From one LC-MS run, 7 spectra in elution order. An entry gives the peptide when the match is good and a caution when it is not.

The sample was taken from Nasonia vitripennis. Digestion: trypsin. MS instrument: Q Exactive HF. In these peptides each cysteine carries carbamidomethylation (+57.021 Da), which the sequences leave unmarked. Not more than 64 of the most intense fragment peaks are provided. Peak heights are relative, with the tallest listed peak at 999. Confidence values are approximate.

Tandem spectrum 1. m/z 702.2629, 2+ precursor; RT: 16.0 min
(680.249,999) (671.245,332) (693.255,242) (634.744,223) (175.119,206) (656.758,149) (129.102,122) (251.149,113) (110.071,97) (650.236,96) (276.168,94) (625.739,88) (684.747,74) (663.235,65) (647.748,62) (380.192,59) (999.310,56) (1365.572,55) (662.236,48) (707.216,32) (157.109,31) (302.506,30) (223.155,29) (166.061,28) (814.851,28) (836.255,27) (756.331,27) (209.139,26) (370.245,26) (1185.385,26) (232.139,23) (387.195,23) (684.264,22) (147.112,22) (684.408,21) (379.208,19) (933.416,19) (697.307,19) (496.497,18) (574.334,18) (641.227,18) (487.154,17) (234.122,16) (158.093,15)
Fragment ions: 175.119 y1 +R; 276.168 y2 +T; 697.307 y5 +EYE; 251.149 b2 +IH; 380.192 b3 +E; 707.216 b5 +CE[+37.9469]; 836.255 b6 +E; 999.310 b7 +Y; 157.109 y1-H2O; 158.093 y1-NH3; 387.195 y3-H2O; 223.155 a2; 693.255 precursor-H2O^2; 110.071 imm H
Peptide matches: {"IHECEEYETR with a calcium ion in place of two protons (+37.947 Da) (unlocalised)": "probable"}
From protein: Uncharacterized protein (100118565, A0A7M6UW47)

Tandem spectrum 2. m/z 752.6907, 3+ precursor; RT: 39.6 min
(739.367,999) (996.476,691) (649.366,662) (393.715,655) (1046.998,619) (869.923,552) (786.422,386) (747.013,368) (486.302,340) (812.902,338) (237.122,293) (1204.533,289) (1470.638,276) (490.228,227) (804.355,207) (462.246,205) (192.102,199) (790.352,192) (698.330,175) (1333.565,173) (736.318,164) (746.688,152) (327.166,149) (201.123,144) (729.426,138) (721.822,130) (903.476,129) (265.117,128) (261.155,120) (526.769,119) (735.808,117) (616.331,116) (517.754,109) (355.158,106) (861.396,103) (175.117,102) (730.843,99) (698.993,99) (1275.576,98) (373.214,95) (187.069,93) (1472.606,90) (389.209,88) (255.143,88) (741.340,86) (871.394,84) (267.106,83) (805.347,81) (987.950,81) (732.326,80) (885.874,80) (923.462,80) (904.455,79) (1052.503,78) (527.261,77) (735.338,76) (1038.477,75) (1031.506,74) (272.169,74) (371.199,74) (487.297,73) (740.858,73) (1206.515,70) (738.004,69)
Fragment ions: 175.117 y1 +R; 272.169 y2 +P; 373.214 y3 +T; 486.302 y4 +I; 649.366 y5 +Y; 786.422 y6 +H; 393.715 y6^2; 462.246 y7^2 +H; 526.769 y8^2 +E; 739.367 y12^2; 812.902 y13^2 +F; 869.923 y14^2 +N; 996.476 y17^2 +N[-17.0265]GV; 1046.998 y18^2 +T; 698.330 y18^3; 265.117 b2 +YT; 1204.533 b11; 1333.565 b12 +E; 1470.638 b13 +H; 804.355 b14^2 +H; 885.874 b15^2 +Y; 255.143 y2-NH3; 1038.477 y18-NH3^2; 237.122 a2; 746.688 precursor-H2O^3; 747.013 precursor-NH3^3; 267.106 internal EH; 355.158 internal TN[-17.0265]GV
Peptide matches: {"YTN[-17.0265]GVNFPGRDEHHYITPR": "likely"}

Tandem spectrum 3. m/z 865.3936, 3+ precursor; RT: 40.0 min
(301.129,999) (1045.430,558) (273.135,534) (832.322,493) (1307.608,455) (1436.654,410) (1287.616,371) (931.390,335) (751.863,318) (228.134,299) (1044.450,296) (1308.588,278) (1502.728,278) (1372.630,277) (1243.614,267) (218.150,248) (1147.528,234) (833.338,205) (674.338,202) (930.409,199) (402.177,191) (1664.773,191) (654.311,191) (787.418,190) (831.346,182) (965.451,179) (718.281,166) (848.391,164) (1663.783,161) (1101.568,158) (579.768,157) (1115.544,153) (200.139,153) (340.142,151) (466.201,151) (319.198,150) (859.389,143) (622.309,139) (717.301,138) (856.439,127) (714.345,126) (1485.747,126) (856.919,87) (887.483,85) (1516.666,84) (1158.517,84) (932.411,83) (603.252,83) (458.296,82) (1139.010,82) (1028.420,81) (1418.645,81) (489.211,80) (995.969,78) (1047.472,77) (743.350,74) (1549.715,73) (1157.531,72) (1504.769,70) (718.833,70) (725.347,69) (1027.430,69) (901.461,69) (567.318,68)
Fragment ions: 218.150 y2 +AK; 319.198 y3 +T; 567.318 y5 +TF; 714.345 y6 +M[+15.9949]; 965.451 y8 +NH; 1307.608 y12; 654.311 y12^2; 1436.654 y13 +E; 718.833 y13^2; 1549.715 y14 +I; 1663.783 y15 +N; 1147.528 y21^2; 301.129 b2 +HY; 402.177 b3 +T; 489.211 b4 +S; 603.252 b5 +N; 718.281 b6 +N[+0.9840]; 832.322 b7 +N; 931.390 b8 +V; 466.201 b8^2; 1045.430 b9 +N; 1158.517 b10 +I; 579.768 b10^2; 200.139 y2-H2O; 901.461 y8-CH4SO; 1243.614 y12-CH4SO; 622.309 y12-CH4SO^2; 1418.645 y13-H2O; 1139.010 y21-NH3^2; 1027.430 b9-H2O; 1028.420 b9-NH3; 932.411 b17-NH3^2; 273.135 a2; 859.389 precursor-H2O^3; 228.134 internal NI; 1664.773 y15 M+1
Peptide matches: {"HYTSNN[+0.9840]NVNIEGGDINHM[+15.9949]TFTAK": "possible", "HYTSN[+0.9840]NNVNIEGGDINHM[+15.9949]TFTAK": "unlikely", "HYTSNNN[+0.9840]VNIEGGDINHM[+15.9949]TFTAK": "unlikely"}
From protein: Apolipophorins (100120378, A0A7M7G5E8)

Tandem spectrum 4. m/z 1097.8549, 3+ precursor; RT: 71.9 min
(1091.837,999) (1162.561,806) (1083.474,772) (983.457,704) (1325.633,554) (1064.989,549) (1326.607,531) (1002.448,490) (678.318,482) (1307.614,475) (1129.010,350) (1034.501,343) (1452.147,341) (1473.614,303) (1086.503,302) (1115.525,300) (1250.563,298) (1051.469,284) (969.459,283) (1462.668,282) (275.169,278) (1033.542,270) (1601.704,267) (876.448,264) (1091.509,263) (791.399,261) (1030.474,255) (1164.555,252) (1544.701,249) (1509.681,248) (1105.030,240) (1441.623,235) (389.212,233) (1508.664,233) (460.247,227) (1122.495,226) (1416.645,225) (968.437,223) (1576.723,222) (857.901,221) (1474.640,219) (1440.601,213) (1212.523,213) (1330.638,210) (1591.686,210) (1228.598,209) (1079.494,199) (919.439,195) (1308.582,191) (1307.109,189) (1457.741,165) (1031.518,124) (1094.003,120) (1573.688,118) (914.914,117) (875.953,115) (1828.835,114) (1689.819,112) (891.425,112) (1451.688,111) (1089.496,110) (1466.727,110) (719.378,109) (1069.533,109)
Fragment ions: 275.169 y3 +AGK; 389.212 y4 +N; 460.247 y5 +A; 678.318 y7 +SM; 791.399 y8 +L; 1034.501 y10 +GW; 1162.561 y12 +GA; 1325.633 y13 +Y; 1462.668 y14 +H; 1576.723 y15 +N; 1689.819 y16 +L; 968.437 b8; 1083.474 b9 +D; 1212.523 b10 +E; 1473.614 b12 +NF; 1601.704 b13 +K; 857.901 b14^2 +L; 1828.835 b15 +N; 914.914 b15^2; 983.457 b16^2 +H; 1064.989 b17^2 +Y; 1129.010 b19^2 +GA; 1250.563 b21^2 +GW; 1307.109 b22^2 +L; 1508.664 b26^2; 1307.614 y13-H2O; 1308.582 y13-NH3; 1091.509 precursor-H2O^3; 1091.837 precursor-NH3^3
Peptide matches: {"SIYGDRFEDENFKLNHYGAGWLSMANAGK picked at isotope +1": "confident"}
Intensity explained: 57%
Bond coverage: 15 of 28
From protein: Peptidyl-prolyl cis-trans isomerase (A0A7M7GIP1)

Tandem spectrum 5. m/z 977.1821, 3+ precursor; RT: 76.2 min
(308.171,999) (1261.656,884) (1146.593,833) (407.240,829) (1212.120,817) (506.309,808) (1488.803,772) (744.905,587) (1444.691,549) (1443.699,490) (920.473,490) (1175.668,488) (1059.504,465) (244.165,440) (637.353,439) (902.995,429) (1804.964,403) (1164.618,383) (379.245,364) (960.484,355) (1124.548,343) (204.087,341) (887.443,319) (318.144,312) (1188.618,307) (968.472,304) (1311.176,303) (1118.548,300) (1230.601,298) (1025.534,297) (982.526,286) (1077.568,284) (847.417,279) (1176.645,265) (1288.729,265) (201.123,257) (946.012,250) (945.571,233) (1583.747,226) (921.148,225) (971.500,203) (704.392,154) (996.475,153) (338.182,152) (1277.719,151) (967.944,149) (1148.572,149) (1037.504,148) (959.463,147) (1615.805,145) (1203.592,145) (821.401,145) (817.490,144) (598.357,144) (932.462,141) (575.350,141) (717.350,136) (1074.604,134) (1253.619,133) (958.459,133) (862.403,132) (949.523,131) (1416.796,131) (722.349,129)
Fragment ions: 575.350 y5; 704.392 y6 +E; 817.490 y7 +I; 945.571 y8 +K; 1074.604 y9 +E; 1175.668 y10 +T; 1288.729 y11 +L; 1416.796 y12 +Q; 1804.964 y15 +PYQ; 902.995 y15^2; 1025.534 y18^2 +SAS; 1146.593 y21^2 +GGQ; 1212.120 y22^2 +M; 1261.656 y23^2 +V; 1311.176 y24^2 +V; 308.171 b3 +LGH; 407.240 b4 +V; 506.309 b5 +V; 637.353 b6 +M; 1037.504 b11; 1124.548 b12 +S; 1203.592 b13-H2O; 379.245 a4; 201.123 internal LS
Peptide matches: {"LGHVVMGGQSASPYQQLTEKIETLSVR picked at isotope +1": "confident"}
Intensity explained: 48%
Bond coverage: 15 of 26
From protein: Eukaryotic translation initiation factor 3 subunit E (A0A7M7G5Q9)

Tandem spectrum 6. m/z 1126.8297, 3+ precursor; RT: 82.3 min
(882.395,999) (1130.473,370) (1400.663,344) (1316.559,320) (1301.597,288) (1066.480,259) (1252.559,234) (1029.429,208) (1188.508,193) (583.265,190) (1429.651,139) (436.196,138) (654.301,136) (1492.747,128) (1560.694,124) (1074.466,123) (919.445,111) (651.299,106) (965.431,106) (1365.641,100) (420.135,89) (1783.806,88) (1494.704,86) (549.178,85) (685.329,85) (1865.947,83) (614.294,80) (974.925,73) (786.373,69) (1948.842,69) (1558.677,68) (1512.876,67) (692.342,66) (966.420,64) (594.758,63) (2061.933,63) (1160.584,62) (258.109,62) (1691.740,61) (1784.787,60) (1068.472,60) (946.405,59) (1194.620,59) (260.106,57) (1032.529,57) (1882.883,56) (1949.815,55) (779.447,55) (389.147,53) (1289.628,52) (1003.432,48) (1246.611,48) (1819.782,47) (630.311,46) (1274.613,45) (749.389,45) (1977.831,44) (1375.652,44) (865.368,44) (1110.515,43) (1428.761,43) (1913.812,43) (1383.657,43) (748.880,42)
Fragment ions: 436.196 y3 +CTR; 583.265 y4 +F; 654.301 y5 +A; 882.395 y7 +PM; 1029.429 y8 +M[+15.9949]; 1130.473 y9 +T; 1316.559 y10 +W; 1429.651 y11 +L; 1558.677 y12 +E; 1977.831 y15 +CMQ; 614.294 b5; 685.329 b6 +A; 786.373 b7 +T; 946.405 b8 +C; 1003.432 b9 +G; 1074.466 b10 +A; 1188.508 b11 +N; 594.758 b11^2; 1301.597 b12 +I; 651.299 b12^2; 1400.663 b13 +V; 1560.694 b14 +C; 1691.740 b15 +M; 1819.782 b16 +Q; 1948.842 b17 +E; 974.925 b17^2; 2061.933 b18 +L; 865.368 y7-NH3; 965.431 y8-CH4SO; 1066.480 y9-CH4SO; 1252.559 y10-CH4SO; 1365.641 y11-CH4SO; 1913.812 y15-CH4SO; 966.420 b17-NH3^2; 258.109 internal QE; 260.106 internal VC; 389.147 internal MQE; 420.135 internal CMQ; 549.178 internal CMQE
Peptide matches: {"YIEHAATCGANIVCMQELWTM[+15.9949]PMAFCTR picked at isotope +1": "confident"}
Intensity explained: 79%
Bond coverage: 20 of 27
From protein: Beta-ureidopropionase (100113520, A0A7M7G525)

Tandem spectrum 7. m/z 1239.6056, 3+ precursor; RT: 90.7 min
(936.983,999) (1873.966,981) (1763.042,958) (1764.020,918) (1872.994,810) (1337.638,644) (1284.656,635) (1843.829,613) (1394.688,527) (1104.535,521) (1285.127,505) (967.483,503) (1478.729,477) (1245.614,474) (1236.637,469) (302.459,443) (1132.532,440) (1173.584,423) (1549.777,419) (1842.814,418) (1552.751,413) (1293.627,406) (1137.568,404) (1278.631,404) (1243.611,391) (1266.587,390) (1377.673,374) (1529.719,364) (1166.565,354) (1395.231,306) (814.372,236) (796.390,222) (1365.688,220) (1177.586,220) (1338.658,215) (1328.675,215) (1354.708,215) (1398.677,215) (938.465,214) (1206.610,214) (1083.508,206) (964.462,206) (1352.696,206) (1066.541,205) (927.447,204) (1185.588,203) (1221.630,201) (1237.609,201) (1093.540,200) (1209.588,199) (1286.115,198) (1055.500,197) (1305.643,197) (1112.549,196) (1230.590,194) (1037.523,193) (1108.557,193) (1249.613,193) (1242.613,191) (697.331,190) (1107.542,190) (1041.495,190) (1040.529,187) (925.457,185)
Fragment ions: 967.483 y9; 1066.541 y10 +V; 1137.568 y11 +A; 1236.637 y12 +V; 1365.688 y13 +E; 1549.777 y15 +AI; 1872.994 y18 +PPE; 936.983 y18^2; 1842.814 b17; 1083.508 b20^2 +PPE; 1552.751 b30^2; 1286.115 y24-H2O^2; 1166.565 b22-H2O^2; 1843.829 b17 M+1
Peptide matches: {"LSSGHDMPMIGLGTWQMPPEAIEVAVTAALESGYR picked at isotope +2": "possible"}